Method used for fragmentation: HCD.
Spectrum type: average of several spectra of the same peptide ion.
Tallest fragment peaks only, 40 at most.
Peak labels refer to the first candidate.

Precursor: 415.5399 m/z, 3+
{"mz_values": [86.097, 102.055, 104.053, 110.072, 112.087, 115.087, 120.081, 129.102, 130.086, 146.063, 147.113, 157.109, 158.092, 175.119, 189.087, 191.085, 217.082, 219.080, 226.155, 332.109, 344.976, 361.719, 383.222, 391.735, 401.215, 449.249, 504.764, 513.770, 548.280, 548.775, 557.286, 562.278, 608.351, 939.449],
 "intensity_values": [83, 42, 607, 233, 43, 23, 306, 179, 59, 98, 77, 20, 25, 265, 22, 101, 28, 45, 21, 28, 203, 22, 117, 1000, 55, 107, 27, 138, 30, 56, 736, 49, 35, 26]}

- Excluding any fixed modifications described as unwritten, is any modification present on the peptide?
  Negative.

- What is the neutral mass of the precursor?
  The expression (m/z − 1.00728) × 3 evaluates to 1243.598 Da.

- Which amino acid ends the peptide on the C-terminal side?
  R (arginine).

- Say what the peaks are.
  imm(E) = 102.055, imm(M) = 104.053, imm(R-NH3) = 112.087, y1-H2O = 157.109, y1-NH3 = 158.092, y1 = 175.119, internal SE-CO = 189.087, a2 = 191.085, internal SE = 217.082, b2 = 219.080, internal PK = 226.155, internal SED = 332.109, y6-NH3²⁺ = 383.222, y6²⁺ = 391.735, y3 = 401.215, y7²⁺ = 449.249, y8-H2O²⁺ = 504.764, y8²⁺ = 513.770, y9-H2O²⁺ = 548.280, y9-NH3²⁺ = 548.775, y9²⁺ = 557.286, internal PKRPE = 608.351

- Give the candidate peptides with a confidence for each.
  MSEDPKRPER
How sure: 99%

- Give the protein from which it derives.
  Chromosome partition protein MukB (mukB, P22523), residues 1173 to 1182.

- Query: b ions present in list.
  b2.

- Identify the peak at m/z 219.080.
  m/z 219.080 is assigned as b2, that is, the first 2 residues (MS), charge 1+.